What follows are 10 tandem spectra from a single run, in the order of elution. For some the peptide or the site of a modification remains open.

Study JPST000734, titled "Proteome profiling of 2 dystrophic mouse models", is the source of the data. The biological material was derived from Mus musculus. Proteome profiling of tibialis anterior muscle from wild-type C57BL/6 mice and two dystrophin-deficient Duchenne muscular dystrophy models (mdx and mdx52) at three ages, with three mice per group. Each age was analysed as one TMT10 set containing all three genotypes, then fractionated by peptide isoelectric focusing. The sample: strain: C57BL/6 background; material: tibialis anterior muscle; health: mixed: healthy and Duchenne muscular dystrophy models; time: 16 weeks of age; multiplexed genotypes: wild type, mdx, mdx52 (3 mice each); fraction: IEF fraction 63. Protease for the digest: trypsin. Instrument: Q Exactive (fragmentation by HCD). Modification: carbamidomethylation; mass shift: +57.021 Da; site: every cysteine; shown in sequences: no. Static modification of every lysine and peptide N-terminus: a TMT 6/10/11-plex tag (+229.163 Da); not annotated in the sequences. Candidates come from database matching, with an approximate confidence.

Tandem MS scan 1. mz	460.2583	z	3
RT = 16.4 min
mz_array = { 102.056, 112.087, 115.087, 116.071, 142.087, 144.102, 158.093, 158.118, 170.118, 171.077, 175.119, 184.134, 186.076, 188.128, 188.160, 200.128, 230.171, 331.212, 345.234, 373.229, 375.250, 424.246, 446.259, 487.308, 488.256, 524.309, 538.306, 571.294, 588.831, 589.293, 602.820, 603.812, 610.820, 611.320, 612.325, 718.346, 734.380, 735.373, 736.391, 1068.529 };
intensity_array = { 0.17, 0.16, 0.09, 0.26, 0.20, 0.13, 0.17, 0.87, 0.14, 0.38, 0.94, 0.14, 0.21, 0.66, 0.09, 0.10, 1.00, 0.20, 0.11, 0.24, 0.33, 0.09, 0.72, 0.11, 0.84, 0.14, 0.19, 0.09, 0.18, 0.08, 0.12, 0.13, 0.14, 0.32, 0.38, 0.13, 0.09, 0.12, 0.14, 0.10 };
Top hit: E[+14.0157]DTEKER
How sure: 90%
Other contenders: none
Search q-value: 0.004 | Neutral mass: 1377.753 Da
Explained peaks: y1 175.119, y3²⁺ 331.212, y5²⁺ 446.259, b1 373.229, b2 488.256, b4 718.346, b5²⁺ 538.306, y1-NH3 158.093, b3-H2O 571.294, a1 345.234, immonium E 102.056, immonium R-NH3 112.087, tag ion 230.171

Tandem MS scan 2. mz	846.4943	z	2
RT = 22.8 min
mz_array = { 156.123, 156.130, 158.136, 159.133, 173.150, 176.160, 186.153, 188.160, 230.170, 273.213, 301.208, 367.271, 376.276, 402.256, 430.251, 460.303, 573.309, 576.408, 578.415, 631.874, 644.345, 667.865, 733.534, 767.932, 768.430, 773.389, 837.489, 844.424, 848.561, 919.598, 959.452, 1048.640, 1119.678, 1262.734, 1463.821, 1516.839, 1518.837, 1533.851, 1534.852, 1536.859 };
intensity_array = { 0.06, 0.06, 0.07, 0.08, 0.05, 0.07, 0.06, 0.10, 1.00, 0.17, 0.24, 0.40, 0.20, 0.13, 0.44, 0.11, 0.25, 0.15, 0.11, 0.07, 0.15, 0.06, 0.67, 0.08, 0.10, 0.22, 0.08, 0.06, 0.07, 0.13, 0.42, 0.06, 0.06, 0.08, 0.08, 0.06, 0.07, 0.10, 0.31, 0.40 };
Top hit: not identified
Neutral mass: 1690.974 Da

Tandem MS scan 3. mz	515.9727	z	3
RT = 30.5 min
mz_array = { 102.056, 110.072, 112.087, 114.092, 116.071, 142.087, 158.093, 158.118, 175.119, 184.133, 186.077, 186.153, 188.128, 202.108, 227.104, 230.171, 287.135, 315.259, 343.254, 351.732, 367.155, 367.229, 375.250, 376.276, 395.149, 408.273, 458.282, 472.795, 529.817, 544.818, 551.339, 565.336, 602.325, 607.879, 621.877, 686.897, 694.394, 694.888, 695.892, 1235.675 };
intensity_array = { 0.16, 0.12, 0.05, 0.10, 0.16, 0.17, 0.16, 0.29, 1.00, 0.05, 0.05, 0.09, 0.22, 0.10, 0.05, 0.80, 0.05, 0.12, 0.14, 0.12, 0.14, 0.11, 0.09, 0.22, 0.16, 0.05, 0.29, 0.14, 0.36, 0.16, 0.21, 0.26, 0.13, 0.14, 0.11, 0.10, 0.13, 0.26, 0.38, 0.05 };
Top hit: no peptide assigned
Neutral mass: 1544.896 Da

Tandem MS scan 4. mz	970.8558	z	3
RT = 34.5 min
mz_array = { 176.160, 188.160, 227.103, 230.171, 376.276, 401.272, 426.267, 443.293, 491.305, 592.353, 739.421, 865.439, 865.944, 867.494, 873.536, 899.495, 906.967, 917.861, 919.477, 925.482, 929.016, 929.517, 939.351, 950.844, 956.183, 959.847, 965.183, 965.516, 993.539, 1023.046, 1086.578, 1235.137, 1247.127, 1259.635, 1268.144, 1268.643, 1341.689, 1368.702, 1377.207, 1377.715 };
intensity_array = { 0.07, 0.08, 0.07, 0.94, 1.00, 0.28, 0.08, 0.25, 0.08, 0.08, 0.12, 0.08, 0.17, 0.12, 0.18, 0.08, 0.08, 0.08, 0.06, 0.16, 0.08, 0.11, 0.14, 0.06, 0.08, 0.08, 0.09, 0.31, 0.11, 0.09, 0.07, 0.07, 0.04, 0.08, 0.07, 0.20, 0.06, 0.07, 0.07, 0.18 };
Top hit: GRPTPEITW[+15.9949]SKEEGEFTDK
How sure: 35%
Other contenders: other (65%)
Neutral mass: 2909.546 Da
Explained peaks: y1 376.276, y2 491.305, y3 592.353, y4 739.421, y6 925.482, b2 443.293, b6 867.494, b12²⁺ 929.016, b13²⁺ 993.539, b15²⁺ 1086.578, b18²⁺ 1268.144, y11-NH3²⁺ 906.967, b2-NH3 426.267, b18-NH3²⁺ 1259.635, precursor-NH3³⁺ 965.183, int PE 227.103, tag ion 230.171, b12²⁺+i 929.517, b18²⁺+i 1268.643

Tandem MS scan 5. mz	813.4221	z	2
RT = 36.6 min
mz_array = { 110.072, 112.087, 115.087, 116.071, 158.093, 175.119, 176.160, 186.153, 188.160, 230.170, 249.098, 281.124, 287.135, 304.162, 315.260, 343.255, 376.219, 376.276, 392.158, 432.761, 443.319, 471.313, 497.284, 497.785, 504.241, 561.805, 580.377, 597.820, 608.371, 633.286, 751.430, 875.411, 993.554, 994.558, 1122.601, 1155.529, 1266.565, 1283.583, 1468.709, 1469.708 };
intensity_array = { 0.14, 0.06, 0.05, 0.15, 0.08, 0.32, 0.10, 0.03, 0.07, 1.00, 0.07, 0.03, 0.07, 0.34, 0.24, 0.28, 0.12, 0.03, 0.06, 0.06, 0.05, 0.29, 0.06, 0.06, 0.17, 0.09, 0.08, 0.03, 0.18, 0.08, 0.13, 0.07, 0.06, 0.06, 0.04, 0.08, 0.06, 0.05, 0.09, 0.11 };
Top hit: IQHE[+14.0157]LEEAEER
How sure: 45%
Other contenders: LQHE[+14.0157]LEEAEER (45%)
Neutral mass: 1624.830 Da
Explained peaks, taking the likeliest candidate: y1 175.119, y2 304.162, y4 504.241, y5 633.286, y7 875.411, y9 1155.529, y10 1283.583, b1 343.255, b2 471.313, b3 608.371, b4 751.430, b5²⁺ 432.761, b6 993.554, b6²⁺ 497.284, b7 1122.601, b7²⁺ 561.805, y1-NH3 158.093, y2-NH3 287.135, y10-NH3 1266.565, a1 315.260, a2 443.319, a3 580.377, int HE[+14.0157] 281.124, immonium H 110.072, immonium R-NH3 112.087, tag ion 230.170, b6²⁺+i 497.785, b6+i 994.558

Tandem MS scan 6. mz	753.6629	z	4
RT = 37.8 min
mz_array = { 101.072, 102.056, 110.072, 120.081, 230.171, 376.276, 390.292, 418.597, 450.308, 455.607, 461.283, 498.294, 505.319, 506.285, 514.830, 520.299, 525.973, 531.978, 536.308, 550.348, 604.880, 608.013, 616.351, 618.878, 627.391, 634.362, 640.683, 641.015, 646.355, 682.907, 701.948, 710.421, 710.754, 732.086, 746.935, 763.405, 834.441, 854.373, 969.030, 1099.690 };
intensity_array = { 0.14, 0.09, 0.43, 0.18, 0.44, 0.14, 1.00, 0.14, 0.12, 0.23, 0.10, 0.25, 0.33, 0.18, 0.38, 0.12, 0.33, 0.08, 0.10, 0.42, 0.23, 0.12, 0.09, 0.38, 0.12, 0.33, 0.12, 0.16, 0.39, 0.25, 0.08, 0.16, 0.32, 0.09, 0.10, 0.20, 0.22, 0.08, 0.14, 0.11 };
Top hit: unidentified
Neutral mass: 3010.622 Da

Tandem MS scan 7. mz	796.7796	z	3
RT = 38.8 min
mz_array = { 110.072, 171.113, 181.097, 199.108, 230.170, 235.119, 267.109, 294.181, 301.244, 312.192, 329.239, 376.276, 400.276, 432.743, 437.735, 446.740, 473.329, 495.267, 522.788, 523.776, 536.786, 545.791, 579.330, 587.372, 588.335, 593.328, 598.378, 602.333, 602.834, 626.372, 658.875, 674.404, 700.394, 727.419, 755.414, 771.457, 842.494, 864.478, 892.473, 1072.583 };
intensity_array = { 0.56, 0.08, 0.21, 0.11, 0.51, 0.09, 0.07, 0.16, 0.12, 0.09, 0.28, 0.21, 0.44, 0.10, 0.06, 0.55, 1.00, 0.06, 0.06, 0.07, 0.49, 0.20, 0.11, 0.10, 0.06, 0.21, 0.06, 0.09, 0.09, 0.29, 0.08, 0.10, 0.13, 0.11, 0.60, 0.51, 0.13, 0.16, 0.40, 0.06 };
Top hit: VAPEEHPTLLTEAPSNPK
How sure: 75%
Other contenders: other (25%)
Neutral mass: 2387.317 Da
Explained peaks: y1 376.276, y2 473.329, y3 587.372, y4 674.404, y5 771.457, y6 842.494, y8 1072.583, b1 329.239, b2 400.276, b4 626.372, b5 755.414, b6 892.473, b6²⁺ 446.740, b7²⁺ 495.267, b8²⁺ 545.791, b9²⁺ 602.333, b10²⁺ 658.875, b6-H2O²⁺ 437.735, a1 301.244, a4 598.378, a5 727.419, a6 864.478, int PT-CO 171.113, int PT-H2O 181.097, int PT 199.108, int HP 235.119, int EH 267.109, int PTL-H2O 294.181, int PTL 312.192, immonium H 110.072, tag ion 230.170, b9²⁺+i 602.834

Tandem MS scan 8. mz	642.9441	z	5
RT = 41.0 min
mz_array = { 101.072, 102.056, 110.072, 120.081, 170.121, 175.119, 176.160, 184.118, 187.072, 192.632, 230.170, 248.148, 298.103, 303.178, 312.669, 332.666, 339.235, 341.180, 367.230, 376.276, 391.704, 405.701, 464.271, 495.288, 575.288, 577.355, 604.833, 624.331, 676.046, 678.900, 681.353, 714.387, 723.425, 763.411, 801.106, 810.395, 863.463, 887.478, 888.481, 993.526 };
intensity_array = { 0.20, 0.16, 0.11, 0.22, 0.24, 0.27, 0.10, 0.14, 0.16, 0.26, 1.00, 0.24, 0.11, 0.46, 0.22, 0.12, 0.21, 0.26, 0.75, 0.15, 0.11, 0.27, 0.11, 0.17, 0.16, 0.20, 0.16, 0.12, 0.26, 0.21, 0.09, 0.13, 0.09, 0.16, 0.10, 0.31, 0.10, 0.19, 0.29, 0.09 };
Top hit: HQEGEIFDTEKE[+14.0157]KYEITEQR
How sure: 20%
Other contenders: HQEGEIFDTE[+14.0157]KEKYEITEQR (20%); HQEGEIFDTEKEKYE[+14.0157]ITEQR (20%); HQEGEIFDTEKEKYEITE[+14.0157]QR (20%); other (20%)
Neutral mass: 3209.684 Da
Explained peaks, taking the likeliest candidate: y1 175.119, y2 303.178, y12³⁺ 676.046, y13³⁺ 714.387, y14³⁺ 763.411, y15³⁺ 801.106, b1 367.230, b1²⁺ 184.118, b2 495.288, b2²⁺ 248.148, b3 624.331, b3²⁺ 312.669, b4 681.353, b4²⁺ 341.180, b5 810.395, b5²⁺ 405.701, b4-NH3²⁺ 332.666, a1 339.235, int EG 187.072, immonium Q 101.072, immonium E 102.056, immonium H 110.072, immonium F 120.081, tag ion 230.170

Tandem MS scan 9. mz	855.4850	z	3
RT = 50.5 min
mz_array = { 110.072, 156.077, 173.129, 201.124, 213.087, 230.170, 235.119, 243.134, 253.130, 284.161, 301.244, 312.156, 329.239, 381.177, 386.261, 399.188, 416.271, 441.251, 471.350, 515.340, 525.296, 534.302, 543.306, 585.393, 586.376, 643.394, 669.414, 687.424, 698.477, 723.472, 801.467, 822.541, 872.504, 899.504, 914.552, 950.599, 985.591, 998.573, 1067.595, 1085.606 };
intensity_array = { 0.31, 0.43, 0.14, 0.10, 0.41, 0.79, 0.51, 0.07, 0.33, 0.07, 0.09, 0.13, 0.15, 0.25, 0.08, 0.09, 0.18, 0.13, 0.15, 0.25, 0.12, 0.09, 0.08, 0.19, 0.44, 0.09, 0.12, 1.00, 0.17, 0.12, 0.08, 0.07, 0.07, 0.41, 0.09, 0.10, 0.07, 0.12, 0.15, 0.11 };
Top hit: VSVATPDVSLEASEGAVKLPH
How sure: 99%
Other contenders: none
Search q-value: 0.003 | Neutral mass: 2563.433 Da
Explained peaks: y1 156.077, y2 253.130, y4 723.472, y5 822.541, y7 950.599, b1 329.239, b2 416.271, b3 515.340, b4 586.376, b5 687.424, b7 899.504, b8 998.573, b9 1085.606, y2-H2O 235.119, b5-H2O 669.414, b9-H2O 1067.595, a1 301.244, int SL-CO 173.129, int SL 201.124, int PD 213.087, int LE 243.134, int PDV 312.156, int PDVS 399.188, int KL 471.350, int GAVK 585.393, immonium H 110.072, tag ion 230.170

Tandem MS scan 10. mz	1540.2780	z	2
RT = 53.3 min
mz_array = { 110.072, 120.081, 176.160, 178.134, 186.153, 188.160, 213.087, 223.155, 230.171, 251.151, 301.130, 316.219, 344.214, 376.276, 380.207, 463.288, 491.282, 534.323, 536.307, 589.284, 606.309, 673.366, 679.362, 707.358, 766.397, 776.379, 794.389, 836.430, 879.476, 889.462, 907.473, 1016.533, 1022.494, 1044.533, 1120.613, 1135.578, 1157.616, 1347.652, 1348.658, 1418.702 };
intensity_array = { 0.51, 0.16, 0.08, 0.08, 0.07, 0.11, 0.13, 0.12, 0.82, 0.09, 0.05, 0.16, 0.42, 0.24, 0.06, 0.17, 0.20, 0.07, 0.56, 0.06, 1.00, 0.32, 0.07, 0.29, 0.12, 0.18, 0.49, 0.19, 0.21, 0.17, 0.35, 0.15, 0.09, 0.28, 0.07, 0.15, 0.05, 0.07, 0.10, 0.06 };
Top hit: NFDTSLHIFNLEAPDIGEYHCK as its M+1 isotope
How sure: 99%
Other contenders: none
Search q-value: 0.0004 | Neutral mass: 3078.541 Da (M+1 peak)
Explained peaks: y1 376.276, y2 536.307, y3 673.366, y4 836.430, y6 1022.494, y7 1135.578, y9 1347.652, b1 344.214, b2 491.282, b3 606.309, b4 707.358, b5 794.389, b6 907.473, b7 1044.533, b8 1157.616, b3-NH3 589.284, b5-H2O 776.379, b6-H2O 889.462, a1 316.219, a2 463.288, a4 679.362, a5 766.397, a6 879.476, a7 1016.533, int PD 213.087, int LH-CO 223.155, int LH 251.151, int YH 301.130, immonium H 110.072, immonium F 120.081, tag ion 230.171, y9+i 1348.658